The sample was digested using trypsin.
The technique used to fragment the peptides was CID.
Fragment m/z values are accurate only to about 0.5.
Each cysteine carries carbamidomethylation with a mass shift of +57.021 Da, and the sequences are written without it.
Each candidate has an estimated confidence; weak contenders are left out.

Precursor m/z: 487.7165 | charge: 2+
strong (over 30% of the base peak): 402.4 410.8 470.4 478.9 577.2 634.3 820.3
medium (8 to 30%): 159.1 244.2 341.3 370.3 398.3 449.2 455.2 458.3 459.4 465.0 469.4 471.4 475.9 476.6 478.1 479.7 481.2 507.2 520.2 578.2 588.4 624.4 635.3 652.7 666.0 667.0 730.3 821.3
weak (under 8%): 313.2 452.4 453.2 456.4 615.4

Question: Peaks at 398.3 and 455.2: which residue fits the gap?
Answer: The separation is 56.9, consistent with glycine (G) at residue mass 57.0.

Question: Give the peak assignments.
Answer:
- 449.2: y3
- 520.2: y4
- 577.2: y5
- 634.3: y6
- 820.3: y7
- 410.8: y7^2+
- 341.3: b3
- 398.3: b4
- 455.2: b5
- 313.2: a3
- 478.9: prec-H2O^2+
- 159.1: W immonium
- 578.2: y5 isotope
- 635.3: y6 isotope
- 821.3: y7 isotope

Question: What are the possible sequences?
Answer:
#1 GPWGGANCR, probability 99%

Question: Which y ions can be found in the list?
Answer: y3, y4, y5, y6 and y7.